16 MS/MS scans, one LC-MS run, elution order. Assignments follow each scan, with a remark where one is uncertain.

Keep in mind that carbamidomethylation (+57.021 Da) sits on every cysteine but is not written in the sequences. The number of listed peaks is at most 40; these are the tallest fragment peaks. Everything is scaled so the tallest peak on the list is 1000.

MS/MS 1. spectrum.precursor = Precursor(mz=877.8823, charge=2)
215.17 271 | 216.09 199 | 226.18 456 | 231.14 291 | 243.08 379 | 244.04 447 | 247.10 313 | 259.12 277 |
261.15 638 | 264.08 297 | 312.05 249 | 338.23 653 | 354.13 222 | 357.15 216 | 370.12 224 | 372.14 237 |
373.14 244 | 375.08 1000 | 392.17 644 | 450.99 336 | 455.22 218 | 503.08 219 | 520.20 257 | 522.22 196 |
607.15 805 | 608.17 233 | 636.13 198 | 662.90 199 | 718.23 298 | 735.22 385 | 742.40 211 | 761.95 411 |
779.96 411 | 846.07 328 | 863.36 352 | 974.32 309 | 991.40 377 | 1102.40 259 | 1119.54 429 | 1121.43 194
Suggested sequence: MDQFNQQQQSQMNK, probability 99%
Matched intensity: 52%
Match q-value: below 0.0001
Fragment annotation:
y2 261.15
y3 392.17
y4 520.20
y5 607.15
y6 735.22
y7 863.36
y8 991.40
y9 1119.54
b2 247.10
b3 375.08
b4 522.22
b5 636.13
y2-H2O 243.08
y2-NH3 244.04
y6-NH3 718.23
y9-NH3 1102.40
b3-H2O 357.15

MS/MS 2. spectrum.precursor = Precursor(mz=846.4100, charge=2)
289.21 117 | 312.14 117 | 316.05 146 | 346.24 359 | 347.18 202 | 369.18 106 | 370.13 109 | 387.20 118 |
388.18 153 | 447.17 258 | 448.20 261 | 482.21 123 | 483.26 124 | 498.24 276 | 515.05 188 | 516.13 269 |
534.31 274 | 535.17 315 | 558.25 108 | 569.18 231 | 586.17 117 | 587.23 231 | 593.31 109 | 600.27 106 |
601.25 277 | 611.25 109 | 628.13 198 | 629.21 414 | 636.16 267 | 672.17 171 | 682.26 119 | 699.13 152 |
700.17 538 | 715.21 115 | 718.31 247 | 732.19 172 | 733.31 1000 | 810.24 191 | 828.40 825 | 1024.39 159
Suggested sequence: (pyro)-QAAEDAVEDQYTLKK, probability 70% / EQEELANRPWYEK, probability 5%
More than one sequence is compatible with the scan.
Fragment annotation for the first candidate:
y3 388.18
y7(2+) 448.20
y8 1024.39
b5 498.24
b6 569.18
y3-H2O 370.13

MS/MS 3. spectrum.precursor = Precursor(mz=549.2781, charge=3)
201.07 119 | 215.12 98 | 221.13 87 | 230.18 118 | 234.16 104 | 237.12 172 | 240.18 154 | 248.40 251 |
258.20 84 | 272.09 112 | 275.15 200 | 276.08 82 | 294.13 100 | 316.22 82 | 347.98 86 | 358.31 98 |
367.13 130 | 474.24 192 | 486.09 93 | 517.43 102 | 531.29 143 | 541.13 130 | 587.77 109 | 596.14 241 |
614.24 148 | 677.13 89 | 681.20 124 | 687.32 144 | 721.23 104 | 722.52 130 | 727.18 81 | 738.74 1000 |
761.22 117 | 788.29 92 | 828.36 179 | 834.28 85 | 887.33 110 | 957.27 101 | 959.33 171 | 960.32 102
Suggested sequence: AVDADRAWEDLEKK, probability 99%
Matched intensity: 34%
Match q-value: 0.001
Fragment annotation:
y2 275.15
y4 517.43
y6 761.22
y7(2+) 474.24
y9(2+) 587.77
y12(2+) 738.74
y13(2+) 788.29
a3 or y2-NH3 258.20
y11(2+) or b7-H2O 681.20

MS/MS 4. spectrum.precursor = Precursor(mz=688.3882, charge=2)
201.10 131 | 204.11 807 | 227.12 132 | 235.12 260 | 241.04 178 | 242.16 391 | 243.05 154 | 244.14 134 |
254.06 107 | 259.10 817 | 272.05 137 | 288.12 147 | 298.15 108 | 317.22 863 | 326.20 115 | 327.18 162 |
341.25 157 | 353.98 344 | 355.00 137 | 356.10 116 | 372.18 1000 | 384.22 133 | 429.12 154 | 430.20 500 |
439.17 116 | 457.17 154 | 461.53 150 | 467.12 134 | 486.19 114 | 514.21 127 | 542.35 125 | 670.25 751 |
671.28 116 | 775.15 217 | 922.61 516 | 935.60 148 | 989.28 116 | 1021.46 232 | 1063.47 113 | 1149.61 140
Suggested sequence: LGALVFTNEQKR, probability 90%
Matched intensity: 15%
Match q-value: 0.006
Fragment annotation:
y6 775.15
y7 922.61
y8 1021.46
b3 242.16
a4 327.18

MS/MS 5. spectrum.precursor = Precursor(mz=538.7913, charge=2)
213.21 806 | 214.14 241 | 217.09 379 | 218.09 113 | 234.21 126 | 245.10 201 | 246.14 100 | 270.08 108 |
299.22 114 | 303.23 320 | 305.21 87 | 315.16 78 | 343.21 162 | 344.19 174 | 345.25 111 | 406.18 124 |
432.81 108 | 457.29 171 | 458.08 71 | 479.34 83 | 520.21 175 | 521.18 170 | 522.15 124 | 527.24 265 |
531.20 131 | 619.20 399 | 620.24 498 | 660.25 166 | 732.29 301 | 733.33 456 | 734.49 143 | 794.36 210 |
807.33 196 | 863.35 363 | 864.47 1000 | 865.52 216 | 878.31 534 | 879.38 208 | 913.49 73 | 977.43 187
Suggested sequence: VVAFEIDQR, probability 90%
Matched intensity: 19%
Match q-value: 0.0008
Fragment annotation:
y2 303.23
y4 531.20
y5 660.25
y6 807.33
y7 878.31
y8 977.43
b3 270.08
y7 M+1 879.38

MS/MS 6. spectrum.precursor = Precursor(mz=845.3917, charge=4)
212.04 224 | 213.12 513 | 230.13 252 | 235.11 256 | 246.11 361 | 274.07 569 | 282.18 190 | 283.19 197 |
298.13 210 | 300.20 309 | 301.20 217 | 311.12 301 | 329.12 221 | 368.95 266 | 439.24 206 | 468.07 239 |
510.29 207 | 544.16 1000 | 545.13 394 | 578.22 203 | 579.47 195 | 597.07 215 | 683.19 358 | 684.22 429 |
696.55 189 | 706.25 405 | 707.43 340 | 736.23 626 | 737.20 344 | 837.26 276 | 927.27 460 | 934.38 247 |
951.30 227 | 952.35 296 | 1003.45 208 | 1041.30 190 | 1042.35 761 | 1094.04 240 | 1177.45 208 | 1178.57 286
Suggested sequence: LGGAAHAQPIKLDYCSNCNDELNTPEAYEK, probability 90%
Matched intensity: 25%
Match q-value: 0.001
Fragment annotation:
y3 439.24
y4 510.29
y6 736.23
y6(2+) 368.95
y7 837.26
y8 951.30
b7 578.22
b8 706.25
b12(2+) 579.47
y8-NH3 or y23(3+) 934.38
y6 M+1 737.20

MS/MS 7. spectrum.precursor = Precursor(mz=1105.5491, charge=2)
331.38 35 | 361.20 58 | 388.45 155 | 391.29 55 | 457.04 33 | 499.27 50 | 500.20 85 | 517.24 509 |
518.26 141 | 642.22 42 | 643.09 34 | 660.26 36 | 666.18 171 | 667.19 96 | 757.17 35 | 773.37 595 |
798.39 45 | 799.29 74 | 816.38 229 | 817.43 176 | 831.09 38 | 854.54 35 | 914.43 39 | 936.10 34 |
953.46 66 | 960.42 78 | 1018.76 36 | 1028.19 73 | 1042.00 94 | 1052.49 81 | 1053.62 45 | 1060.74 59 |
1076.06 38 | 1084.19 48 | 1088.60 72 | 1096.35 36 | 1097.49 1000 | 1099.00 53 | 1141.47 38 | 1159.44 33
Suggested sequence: KYVCDTSVVLNDALDEGRR, probability 99%
Matched intensity: 71%
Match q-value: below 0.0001
Fragment annotation:
y4 517.24
y7 816.38
y14(2+) 773.37
b3 391.29
b5 666.18
b8 953.46
b9 1052.49
y4-H2O 499.27
y4-NH3 500.20
y7-H2O 798.39
y7-NH3 799.29
y8-NH3 914.43
y10-NH3 1141.47
parent-NH3(2+) 1097.49
y4 M+1 518.26
b5 M+1 667.19
b9 M+1 1053.62

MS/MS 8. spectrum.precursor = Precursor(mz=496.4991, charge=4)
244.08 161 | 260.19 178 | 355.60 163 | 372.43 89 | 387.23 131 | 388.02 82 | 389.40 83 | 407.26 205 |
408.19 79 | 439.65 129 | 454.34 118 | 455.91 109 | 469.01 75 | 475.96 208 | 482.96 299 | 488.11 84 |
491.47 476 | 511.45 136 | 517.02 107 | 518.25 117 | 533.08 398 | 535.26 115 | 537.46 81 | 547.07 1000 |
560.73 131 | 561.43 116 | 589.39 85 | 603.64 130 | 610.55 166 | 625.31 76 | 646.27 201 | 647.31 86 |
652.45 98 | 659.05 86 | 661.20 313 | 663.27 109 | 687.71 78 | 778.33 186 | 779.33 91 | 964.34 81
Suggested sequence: AGDLHFHEGQIDQQFLK, probability 99%
Matched intensity: 46%
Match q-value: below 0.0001
Fragment annotation:
y2 260.19
y3 407.26
y4 535.26
y5 663.27
b3 244.08
b8(2+) 454.34
b9 964.34
b9(2+) 482.96
b10(2+) 547.07
b12(2+) 661.20
y4-NH3 518.25
y10(2+) or b11(2+) 603.64
b7 or y6 778.33
y3 M+1 408.19

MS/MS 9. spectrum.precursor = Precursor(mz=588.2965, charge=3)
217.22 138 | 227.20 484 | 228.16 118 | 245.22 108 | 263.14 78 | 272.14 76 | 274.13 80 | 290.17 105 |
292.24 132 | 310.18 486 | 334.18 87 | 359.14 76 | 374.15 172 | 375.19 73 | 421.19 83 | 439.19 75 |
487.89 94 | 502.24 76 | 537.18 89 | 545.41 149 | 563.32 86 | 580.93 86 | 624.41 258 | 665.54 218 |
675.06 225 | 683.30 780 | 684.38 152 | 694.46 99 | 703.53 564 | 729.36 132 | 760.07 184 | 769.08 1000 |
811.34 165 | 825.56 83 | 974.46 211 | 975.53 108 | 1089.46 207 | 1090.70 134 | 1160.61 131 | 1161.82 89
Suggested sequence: LIMGTSADYKPFEYK, probability 99%
Matched intensity: 73%
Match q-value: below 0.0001
Fragment annotation:
y2 310.18
y3 439.19
y5 683.30
y6 811.34
y7 974.46
y7(2+) 487.89
y8 1089.46
y8(2+) 545.41
y9 1160.61
y9(2+) 580.93
y10(2+) 624.41
y11(2+) 675.06
y12(2+) 703.53
y13(2+) 769.08
y14(2+) 825.56
b2 227.20
y3-H2O 421.19
y12-H2O(2+) 694.46
y13-H2O(2+) 760.07
y5 M+1 684.38
y7 M+1 975.53

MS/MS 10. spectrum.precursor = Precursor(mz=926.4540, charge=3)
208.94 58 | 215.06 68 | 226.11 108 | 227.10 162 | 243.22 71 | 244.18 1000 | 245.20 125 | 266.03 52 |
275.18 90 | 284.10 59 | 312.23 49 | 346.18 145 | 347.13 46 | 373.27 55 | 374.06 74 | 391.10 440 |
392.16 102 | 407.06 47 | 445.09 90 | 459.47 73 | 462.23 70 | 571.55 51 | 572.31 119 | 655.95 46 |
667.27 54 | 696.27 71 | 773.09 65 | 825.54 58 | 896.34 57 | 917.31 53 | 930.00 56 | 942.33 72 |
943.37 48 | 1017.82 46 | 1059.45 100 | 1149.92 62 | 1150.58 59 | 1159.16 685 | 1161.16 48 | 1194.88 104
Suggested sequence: DQFAPSVYDENHPIGEIYQDIAKK, probability 90%
Matched intensity: 49%
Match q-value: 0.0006
Fragment annotation:
y2 275.18
y3 346.18
y4 459.47
b2 244.18
b3 391.10
b4 462.23
b2-H2O 226.11
b2-NH3 227.10
b3-NH3 374.06
b4-NH3 445.09
b3 M+1 392.16

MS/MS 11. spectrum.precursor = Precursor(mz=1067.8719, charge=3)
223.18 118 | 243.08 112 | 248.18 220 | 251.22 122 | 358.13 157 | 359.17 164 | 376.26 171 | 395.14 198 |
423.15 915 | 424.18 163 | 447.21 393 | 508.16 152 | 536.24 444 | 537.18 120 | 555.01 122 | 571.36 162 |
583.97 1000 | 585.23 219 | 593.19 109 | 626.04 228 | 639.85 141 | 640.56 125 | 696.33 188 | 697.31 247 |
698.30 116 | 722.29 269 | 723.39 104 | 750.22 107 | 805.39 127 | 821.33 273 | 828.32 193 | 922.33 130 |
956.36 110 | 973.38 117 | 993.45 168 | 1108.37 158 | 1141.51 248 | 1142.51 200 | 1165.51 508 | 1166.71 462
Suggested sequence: DAVHIGEVTADGILAIQNQDGQQMIHAQTK, probability 99%
Matched intensity: 70%
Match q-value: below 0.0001
Fragment annotation:
y2 248.18
y3 376.26
y4 447.21
y6 697.31
y7 828.32
y8 956.36
y10 1141.51
y10(2+) 571.36
b4 423.15
b5 536.24
b6 593.19
b7 722.29
b8 821.33
b9 922.33
b10 993.45
b11 1108.37
b11(2+) 555.01
b12 1165.51
b13(2+) 639.85
b14(2+) 696.33
b19(2+) 973.38
y3-H2O 358.13
y3-NH3 359.17
a4 395.14
b4 M+1 424.18
b5 M+1 537.18
y6 M+1 698.30
b7 M+1 723.39
y10 M+1 1142.51

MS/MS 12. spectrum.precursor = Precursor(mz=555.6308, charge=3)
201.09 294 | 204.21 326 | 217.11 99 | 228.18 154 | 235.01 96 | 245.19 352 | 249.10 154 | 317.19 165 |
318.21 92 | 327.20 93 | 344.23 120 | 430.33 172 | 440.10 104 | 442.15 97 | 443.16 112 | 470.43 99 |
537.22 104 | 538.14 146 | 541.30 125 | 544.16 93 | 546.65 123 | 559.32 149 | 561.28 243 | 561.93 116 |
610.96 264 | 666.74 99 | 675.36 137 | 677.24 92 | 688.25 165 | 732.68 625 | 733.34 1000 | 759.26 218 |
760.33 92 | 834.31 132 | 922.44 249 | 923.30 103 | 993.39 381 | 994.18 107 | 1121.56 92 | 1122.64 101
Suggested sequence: SLDEVKAYAEELLGK, probability 99%
Matched intensity: 55%
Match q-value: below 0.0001
Fragment annotation:
y2 204.21
y3 317.19
y4 430.33
y5 559.32
y6 688.25
y7 759.26
y8 922.44
y9 993.39
y10 1121.56
y10(2+) 561.28
y11(2+) 610.96
y13(2+) 733.34
b2 201.09
b5 544.16
y5-H2O 541.30
y7 M+1 760.33
y8 M+1 923.30

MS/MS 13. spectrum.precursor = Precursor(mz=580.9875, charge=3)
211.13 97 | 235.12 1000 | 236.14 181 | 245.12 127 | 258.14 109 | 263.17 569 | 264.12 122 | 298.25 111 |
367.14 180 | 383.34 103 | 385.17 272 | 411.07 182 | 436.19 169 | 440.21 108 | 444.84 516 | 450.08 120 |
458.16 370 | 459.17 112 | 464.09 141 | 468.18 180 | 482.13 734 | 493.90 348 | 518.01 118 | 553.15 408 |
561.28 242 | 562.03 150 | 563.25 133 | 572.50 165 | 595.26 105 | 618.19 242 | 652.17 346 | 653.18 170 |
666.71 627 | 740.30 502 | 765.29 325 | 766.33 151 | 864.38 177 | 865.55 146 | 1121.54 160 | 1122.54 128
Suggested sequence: YVFPLSGLVIGHPADR, probability 99%
Matched intensity: 64%
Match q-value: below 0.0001
Fragment annotation:
y4 458.16
y5 595.26
y5(2+) 298.25
y6 652.17
y7 765.29
y7(2+) 383.34
y8 864.38
y10(2+) 518.01
y11 1121.54
y11(2+) 561.28
y12(2+) 618.19
y13(2+) 666.71
y13(3+) 444.84
y14(2+) 740.30
y14(3+) 493.90
b2 263.17
y4-H2O 440.21
a2 235.12
y4 M+1 459.17
y6 M+1 653.18
y7 M+1 766.33
y11 M+1 1122.54

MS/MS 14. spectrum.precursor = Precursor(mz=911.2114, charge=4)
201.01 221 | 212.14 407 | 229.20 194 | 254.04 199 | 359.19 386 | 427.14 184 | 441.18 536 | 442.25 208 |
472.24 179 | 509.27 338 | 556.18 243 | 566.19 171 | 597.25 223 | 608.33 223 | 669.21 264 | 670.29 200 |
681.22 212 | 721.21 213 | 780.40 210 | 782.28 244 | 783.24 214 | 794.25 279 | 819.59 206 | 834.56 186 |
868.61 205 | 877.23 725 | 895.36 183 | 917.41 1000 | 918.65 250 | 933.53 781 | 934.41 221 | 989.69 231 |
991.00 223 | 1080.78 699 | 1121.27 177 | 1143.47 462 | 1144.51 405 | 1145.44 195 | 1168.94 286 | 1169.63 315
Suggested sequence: DITVHDLYGEYPNFIIDVEKEQQLLLDHER, probability 90%
Matched intensity: 32%
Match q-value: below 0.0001
Fragment annotation:
y3 441.18
y4 556.18
y5 669.21
y6 782.28
y7 895.36
y16(2+) 989.69
y19(2+) 1168.94
b5 566.19
b6 681.22
b7 794.25
b10 1143.47
a2 201.01
y3 M+1 442.25
b10 M+1 1144.51

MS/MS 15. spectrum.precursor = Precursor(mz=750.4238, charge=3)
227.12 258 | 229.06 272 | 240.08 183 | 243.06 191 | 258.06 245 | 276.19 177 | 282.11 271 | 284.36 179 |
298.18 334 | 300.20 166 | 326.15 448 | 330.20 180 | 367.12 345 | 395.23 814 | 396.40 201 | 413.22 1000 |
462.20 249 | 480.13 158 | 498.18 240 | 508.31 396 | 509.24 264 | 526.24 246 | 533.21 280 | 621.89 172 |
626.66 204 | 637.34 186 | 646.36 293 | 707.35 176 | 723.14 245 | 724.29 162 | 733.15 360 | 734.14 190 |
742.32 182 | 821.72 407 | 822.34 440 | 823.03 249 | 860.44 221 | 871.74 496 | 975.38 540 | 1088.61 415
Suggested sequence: (pyro)-QVALLVPTTILAQQHYETIK, probability 90%
Matched intensity: 24%
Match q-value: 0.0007
Fragment annotation:
y12(2+) 723.14
y14(2+) 822.34
y15(2+) 871.74
b3 282.11
b4 395.23
b5 508.31
b4 M+1 396.40

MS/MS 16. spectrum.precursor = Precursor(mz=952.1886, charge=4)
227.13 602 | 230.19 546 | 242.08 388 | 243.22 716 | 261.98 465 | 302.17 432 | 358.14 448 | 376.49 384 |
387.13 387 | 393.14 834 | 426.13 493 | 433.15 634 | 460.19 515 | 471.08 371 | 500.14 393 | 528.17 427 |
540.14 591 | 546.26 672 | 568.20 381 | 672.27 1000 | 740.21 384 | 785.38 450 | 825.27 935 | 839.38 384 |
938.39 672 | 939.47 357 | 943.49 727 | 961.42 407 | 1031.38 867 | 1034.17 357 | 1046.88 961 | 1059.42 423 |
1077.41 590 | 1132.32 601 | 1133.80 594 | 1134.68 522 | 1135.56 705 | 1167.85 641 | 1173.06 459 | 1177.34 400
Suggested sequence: M(ox)NMFIGDILEEYNQNDWYELNKDELPDLAEK, probability 80% / MNM(ox)FIGDILEEYNQNDWYELNKDELPDLAEK, probability 10%
The peaks do not settle the modification site.
Fragment annotation for the first candidate:
y4 460.19
y6 672.27
y7 785.38
y17(2+) 1046.88
y19(2+) 1167.85
b2 261.98
b4 540.14
b7 825.27
b8 938.39
b3 or y7(2+) 393.14
b8 M+1 939.47

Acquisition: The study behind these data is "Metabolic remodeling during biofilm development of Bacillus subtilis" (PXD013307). The sample was sourced from Bacillus subtilis subsp. subtilis NCIB 3610 = ATCC 6051 = DSM 10. Experimental condition: strain: NCIB 3610; material: pellicle biofilm cells; time: 32 h. Proteins were digested with trypsin. Peptide fragmentation: HCD. Fragments were measured at unit resolution, so match them within 0.5 m/z.